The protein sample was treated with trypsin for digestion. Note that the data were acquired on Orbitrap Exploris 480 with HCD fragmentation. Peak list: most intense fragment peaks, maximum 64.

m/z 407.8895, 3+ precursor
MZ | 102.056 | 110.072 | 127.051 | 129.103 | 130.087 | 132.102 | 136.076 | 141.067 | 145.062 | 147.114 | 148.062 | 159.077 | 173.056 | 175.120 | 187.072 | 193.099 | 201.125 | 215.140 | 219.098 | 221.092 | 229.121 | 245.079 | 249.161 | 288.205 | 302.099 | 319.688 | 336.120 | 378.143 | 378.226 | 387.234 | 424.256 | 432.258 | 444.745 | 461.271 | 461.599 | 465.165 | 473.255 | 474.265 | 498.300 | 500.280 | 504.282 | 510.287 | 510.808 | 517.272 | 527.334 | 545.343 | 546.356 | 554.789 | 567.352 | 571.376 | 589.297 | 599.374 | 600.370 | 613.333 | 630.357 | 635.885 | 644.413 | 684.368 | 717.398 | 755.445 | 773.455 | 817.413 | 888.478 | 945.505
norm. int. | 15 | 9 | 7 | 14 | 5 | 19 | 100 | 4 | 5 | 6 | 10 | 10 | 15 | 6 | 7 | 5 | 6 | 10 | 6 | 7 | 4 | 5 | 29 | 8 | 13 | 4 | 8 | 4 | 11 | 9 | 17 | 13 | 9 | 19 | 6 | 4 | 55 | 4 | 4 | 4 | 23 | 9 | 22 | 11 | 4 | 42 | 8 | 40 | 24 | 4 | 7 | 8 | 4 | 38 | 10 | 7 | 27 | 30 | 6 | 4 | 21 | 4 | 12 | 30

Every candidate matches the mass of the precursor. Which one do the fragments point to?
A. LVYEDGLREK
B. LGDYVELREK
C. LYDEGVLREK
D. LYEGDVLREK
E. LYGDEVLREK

Answer: E, LYGDEVLREK.

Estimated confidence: very high, 99%
Annotated peaks: 102.056 = imm(E), 129.103 = y1-H2O, 130.087 = y1-NH3, 136.076 = imm(Y), 145.062 = int. GD-CO, 147.114 = y1, 173.056 = int. GD, 193.099 = int. YG-CO, 201.125 = int. EV-CO, 221.092 = int. YG, 229.121 = int. EV, 245.079 = int. DE, 249.161 = a2, 302.099 = int. GDE, 336.120 = int. YGD, 378.226 = y6-H2O(2+), 387.234 = y6(2+), 432.258 = y3, 444.745 = y7(2+), 465.165 = int. YGDE, 473.255 = y8(2+), 527.334 = y4-H2O, 545.343 = y4, 554.789 = y9(2+), 644.413 = y5, 755.445 = y6-H2O, 773.455 = y6, 888.478 = y7, 945.505 = y8